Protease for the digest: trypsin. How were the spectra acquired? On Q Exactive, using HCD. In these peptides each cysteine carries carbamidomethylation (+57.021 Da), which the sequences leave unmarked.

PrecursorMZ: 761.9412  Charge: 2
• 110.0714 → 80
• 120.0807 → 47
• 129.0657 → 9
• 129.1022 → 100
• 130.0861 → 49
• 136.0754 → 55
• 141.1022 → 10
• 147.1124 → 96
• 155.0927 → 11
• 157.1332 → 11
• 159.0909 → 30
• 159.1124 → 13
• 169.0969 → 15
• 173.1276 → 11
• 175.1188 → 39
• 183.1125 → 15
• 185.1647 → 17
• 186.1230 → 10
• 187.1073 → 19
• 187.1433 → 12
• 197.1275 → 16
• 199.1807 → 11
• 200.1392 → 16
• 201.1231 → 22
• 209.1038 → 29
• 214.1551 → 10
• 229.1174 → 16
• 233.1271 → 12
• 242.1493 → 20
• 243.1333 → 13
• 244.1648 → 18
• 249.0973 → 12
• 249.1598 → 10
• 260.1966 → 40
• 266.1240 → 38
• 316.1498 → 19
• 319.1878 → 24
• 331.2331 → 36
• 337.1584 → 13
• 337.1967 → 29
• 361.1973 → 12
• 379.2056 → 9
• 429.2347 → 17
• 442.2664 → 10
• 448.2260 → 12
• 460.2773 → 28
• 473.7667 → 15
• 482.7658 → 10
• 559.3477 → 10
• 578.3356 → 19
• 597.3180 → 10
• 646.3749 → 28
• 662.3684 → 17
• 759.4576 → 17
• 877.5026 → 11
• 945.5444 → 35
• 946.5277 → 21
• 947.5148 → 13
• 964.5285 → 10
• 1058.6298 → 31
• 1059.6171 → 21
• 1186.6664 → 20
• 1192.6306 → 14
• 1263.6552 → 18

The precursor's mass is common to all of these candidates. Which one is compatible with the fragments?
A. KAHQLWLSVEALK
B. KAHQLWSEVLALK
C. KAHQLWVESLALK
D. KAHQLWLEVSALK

Chosen: A (KAHQLWLSVEALK). Matches among the b and y ions: 18 for A, 12 for B, 12 for C and 14 for D.

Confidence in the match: almost certain
Interpreted peaks: imm. H = 110.0714 | y1-H2O = 129.1022 | y1-NH3 = 130.0861 | y1 = 147.1124 | imm. W = 159.0909 | internal-SV-CO = 159.1124 | internal-SV-H2O = 169.0969 | internal-LS-CO = 173.1276 | b2-NH3 = 183.1125 | internal-SV = 187.1073 | b2 = 200.1392 | internal-LS = 201.1231 | internal-AH = 209.1038 | internal-QL-CO = 214.1551 | internal-VE = 229.1174 | internal-QL = 242.1493 | y2 = 260.1966 | internal-HQ = 266.1240 | internal-SVE = 316.1498 | b3-H2O = 319.1878 | y3 = 331.2331 | internal-AHQ = 337.1584 | b3 = 337.1967 | internal-HQL = 379.2056 | internal-LSVE = 429.2347 | y4-H2O = 442.2664 | b4-NH3 = 448.2260 | y4 = 460.2773 | b8-H2O++ = 473.7667 | b8++ = 482.7658 | y5 = 559.3477 | b5 = 578.3356 | y6 = 646.3749 | y11++ = 662.3684 | y7 = 759.4576 | b7 = 877.5026 | y8 = 945.5444 | b8-H2O = 946.5277 | b8-NH3 = 947.5148 | b8 = 964.5285 | y9 = 1058.6298 | y10 = 1186.6664 | b10 = 1192.6306